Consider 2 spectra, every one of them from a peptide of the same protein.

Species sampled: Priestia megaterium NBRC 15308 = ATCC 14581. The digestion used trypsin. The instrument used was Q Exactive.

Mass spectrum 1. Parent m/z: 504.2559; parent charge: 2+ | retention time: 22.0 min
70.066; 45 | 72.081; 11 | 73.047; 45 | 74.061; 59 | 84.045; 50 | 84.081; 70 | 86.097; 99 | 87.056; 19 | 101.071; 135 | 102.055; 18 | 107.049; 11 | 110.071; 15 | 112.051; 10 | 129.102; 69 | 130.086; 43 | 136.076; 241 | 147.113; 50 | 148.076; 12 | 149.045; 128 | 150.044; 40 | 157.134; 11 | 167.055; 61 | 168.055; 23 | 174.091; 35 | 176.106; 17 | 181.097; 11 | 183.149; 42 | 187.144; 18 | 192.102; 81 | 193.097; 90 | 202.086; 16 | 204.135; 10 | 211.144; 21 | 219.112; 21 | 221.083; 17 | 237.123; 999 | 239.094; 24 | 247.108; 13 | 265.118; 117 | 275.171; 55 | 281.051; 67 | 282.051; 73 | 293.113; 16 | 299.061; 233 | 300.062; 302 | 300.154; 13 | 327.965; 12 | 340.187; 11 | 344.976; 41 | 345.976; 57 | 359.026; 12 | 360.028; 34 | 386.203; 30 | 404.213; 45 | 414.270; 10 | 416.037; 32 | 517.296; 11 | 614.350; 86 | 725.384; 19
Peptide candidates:
1) TYEPIEGAK - almost certain, 99%
Fragment annotation:
70.066; 45 (Imm-P) | 72.081; 11 (?) | 73.047; 45 (?) | 74.061; 59 (a1+) | 84.045; 50 (Imm-E-H2O) | 84.081; 70 (Imm-K-NH3) | 86.097; 99 (Imm-L/I) | 87.056; 19 (?) | 101.071; 135 (?) | 102.055; 18 (Imm-E) | 107.049; 11 (?) | 110.071; 15 (?) | 112.051; 10 (?) | 129.102; 69 (y1-H2O+) | 130.086; 43 (y1-NH3+) | 136.076; 241 (Imm-Y) | 147.113; 50 (y1+) | 148.076; 12 (?) | 149.045; 128 (?) | 150.044; 40 (?) | 157.134; 11 (?) | 167.055; 61 (?) | 168.055; 23 (?) | 174.091; 35 (?) | 176.106; 17 (?) | 181.097; 11 (?) | 183.149; 42 (int(PI-CO)) | 187.144; 18 (?) | 192.102; 81 (?) | 193.097; 90 (?) | 202.086; 16 (?) | 204.135; 10 (?) | 211.144; 21 (int(PI)) | 219.112; 21 (?) | 221.083; 17 (?) | 237.123; 999 (a2+) | 239.094; 24 (?) | 247.108; 13 (b2-H2O+) | 265.118; 117 (b2+) | 275.171; 55 (y3+) | 281.051; 67 (?) | 282.051; 73 (?) | 293.113; 16 (int(YE)) | 299.061; 233 (?) | 300.062; 302 (?) | 300.154; 13 (int(IEG)) | 327.965; 12 (?) | 340.187; 11 (int(EPI)) | 344.976; 41 (?) | 345.976; 57 (?) | 359.026; 12 (?) | 360.028; 34 (?) | 386.203; 30 (y4-H2O+) | 404.213; 45 (y4+) | 414.270; 10 (?) | 416.037; 32 (?) | 517.296; 11 (y5+) | 614.350; 86 (y6+) | 725.384; 19 (y7-H2O+)

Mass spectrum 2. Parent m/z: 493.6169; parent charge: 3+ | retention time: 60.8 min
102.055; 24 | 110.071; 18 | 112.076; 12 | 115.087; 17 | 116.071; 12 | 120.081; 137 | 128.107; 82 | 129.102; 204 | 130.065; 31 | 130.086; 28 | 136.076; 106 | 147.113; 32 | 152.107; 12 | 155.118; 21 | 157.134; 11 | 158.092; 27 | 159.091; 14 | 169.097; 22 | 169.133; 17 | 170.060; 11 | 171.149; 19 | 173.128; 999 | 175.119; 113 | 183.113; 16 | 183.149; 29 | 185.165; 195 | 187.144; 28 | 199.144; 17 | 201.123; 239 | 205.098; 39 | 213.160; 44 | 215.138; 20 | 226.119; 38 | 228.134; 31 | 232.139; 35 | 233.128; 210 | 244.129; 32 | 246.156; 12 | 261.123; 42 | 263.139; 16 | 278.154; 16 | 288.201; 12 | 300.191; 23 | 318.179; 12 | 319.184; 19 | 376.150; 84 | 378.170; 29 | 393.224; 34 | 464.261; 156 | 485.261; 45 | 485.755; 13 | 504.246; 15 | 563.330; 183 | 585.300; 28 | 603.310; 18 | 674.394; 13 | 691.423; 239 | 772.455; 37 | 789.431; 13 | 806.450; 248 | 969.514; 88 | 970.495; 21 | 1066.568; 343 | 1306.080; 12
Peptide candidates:
1) TVVLPYDKVAFAR - almost certain, 99%
Fragment annotation:
102.055; 24 (?) | 110.071; 18 (?) | 112.076; 12 (?) | 115.087; 17 (?) | 116.071; 12 (?) | 120.081; 137 (Imm-F) | 128.107; 82 (?) | 129.102; 204 (?) | 130.065; 31 (?) | 130.086; 28 (?) | 136.076; 106 (Imm-Y) | 147.113; 32 (?) | 152.107; 12 (?) | 155.118; 21 (?) | 157.134; 11 (?) | 158.092; 27 (y1-NH3+) | 159.091; 14 (?) | 169.097; 22 (?) | 169.133; 17 (?) | 170.060; 11 (?) | 171.149; 19 (int(VV-CO)) | 173.128; 999 (a2+) | 175.119; 113 (y1+) | 183.113; 16 (b2-H2O+) | 183.149; 29 (?) | 185.165; 195 (int(VL-CO)) | 187.144; 28 (?) | 199.144; 17 (int(VV)) | 201.123; 239 (b2+) | 205.098; 39 (?) | 213.160; 44 (int(VL)) | 215.138; 20 (?) | 226.119; 38 (?) | 228.134; 31 (?) | 232.139; 35 (?) | 233.128; 210 (int(PY-CO)) | 244.129; 32 (int(DK)) | 246.156; 12 (y2+) | 261.123; 42 (int(PY)) | 263.139; 16 (?) | 278.154; 16 (?) | 288.201; 12 (?) | 300.191; 23 (b3+) | 318.179; 12 (int(VAF)) | 319.184; 19 (?) | 376.150; 84 (int(PYD)) | 378.170; 29 (?) | 393.224; 34 (y3+) | 464.261; 156 (y4+) | 485.261; 45 (y8++) | 485.755; 13 (?) | 504.246; 15 (int(PYDK)) | 563.330; 183 (y5+) | 585.300; 28 (?) | 603.310; 18 (int(PYDKV)) | 674.394; 13 (y6-NH3+) | 691.423; 239 (y6+) | 772.455; 37 (?) | 789.431; 13 (y7-NH3+) | 806.450; 248 (y7+) | 969.514; 88 (y8+) | 970.495; 21 (?) | 1066.568; 343 (y9+) | 1306.080; 12 (?)

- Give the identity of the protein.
  Ribosome maturation factor RimP (rimP, A0A0B6AB81).

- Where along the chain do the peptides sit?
  TYEPIEGAK (105-113), TVVLPYDKVAFAR (139-151).

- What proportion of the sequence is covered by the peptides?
  Together they cover 22 out of 156 residues (14%).